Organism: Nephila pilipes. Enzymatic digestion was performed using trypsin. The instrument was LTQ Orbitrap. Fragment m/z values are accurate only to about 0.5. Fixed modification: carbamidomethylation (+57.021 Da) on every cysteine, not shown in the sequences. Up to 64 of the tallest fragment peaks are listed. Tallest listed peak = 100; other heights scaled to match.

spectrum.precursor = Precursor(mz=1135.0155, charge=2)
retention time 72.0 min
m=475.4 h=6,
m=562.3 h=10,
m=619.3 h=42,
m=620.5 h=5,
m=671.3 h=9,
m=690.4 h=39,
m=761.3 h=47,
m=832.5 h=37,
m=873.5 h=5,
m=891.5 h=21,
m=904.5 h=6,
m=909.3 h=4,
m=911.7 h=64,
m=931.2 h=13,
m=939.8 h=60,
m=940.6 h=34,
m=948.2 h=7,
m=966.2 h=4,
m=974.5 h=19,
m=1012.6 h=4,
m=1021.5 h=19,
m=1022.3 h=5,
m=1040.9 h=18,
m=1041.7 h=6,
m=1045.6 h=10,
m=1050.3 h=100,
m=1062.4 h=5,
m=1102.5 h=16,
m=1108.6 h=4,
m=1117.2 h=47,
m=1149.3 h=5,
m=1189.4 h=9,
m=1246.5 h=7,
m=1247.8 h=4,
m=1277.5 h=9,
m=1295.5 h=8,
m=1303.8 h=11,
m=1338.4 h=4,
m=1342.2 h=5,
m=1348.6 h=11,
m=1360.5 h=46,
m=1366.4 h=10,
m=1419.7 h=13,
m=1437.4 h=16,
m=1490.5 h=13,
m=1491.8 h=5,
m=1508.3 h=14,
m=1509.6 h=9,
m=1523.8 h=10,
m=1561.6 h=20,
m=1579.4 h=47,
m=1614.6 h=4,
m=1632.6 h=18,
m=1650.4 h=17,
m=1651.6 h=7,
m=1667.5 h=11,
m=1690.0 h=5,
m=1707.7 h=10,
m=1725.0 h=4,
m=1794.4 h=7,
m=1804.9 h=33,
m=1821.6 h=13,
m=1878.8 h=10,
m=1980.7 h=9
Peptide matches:
#1 GIGYGPGSGYGGGSGAAAAAAGSGEGGR (prob. 0.99)
PTMs: none
Calculated mass: 2268.0155 Da
Share of listed intensity explained: 77%
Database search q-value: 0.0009
Organism: Nephila pilipes
Residues whose order the peaks leave open: G1-I2, P6-G7, S8-G9, S23-E25, G26-R28
Peak assignments: y6 at 562.3; y7 +G at 619.3; y8 +A at 690.4; y9 +A at 761.3; y10 +A at 832.5; y12 +AA at 974.5; y13 +A at 1045.6; y14 +G at 1102.5; y15 +S at 1189.4; y16 +G at 1246.5; y17 +G at 1303.8; y18 +G at 1360.5; y19 +Y at 1523.8; y21 +SG at 1667.5; y23 +PG at 1821.6; y23++ at 911.7; y24 +G at 1878.8; y24++ at 939.8; y25++ +Y at 1021.5; y26++ +G at 1050.3; b10 at 909.3; b11 +G at 966.2; b16 at 1295.5; b17 +A at 1366.4; b18 +A at 1437.4; b20 +AA at 1579.4; b22 +AG at 1707.7; b25 +SGE at 1980.7; y26-H2O++ at 1040.9; b8-H2O at 671.3; b10-H2O at 891.5; b11-H2O at 948.2; b13-H2O at 1062.4; b14-H2O at 1149.3; b16-H2O at 1277.5; b17-H2O at 1348.6; b18-H2O at 1419.7; b19-H2O at 1490.5; b20-H2O at 1561.6; b21-H2O at 1632.6; a17 at 1338.4